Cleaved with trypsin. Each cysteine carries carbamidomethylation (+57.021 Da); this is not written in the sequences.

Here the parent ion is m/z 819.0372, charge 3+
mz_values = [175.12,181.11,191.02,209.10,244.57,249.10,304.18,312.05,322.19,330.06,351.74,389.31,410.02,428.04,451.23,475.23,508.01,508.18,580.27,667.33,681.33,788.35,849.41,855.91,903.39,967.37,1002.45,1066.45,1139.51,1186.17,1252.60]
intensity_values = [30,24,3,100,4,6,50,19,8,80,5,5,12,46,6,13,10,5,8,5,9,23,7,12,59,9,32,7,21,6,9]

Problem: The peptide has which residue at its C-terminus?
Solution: R, arginine.

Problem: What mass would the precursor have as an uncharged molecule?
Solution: A neutral mass of 2454.090 Da follows from (m/z − 1.00728) × 3.

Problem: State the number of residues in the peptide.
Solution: 21 residues long.

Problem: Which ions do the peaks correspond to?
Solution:
209.10,b2
903.39,y8-CH4SO
304.18,b3-H2O
1002.45,y9-CH4SO
175.12,y1
181.11,a2
788.35,y7-CH4SO
1139.51,y10-CH4SO
475.23,y4
681.33,b6
1252.60,b11
967.37,y8
322.19,b3
580.27,b5
1066.45,y9
849.41,b8
451.23,b4

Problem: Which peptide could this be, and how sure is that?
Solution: HALEETPAFQQHVDTM(+15.99)EQGDR
Reliability: 99%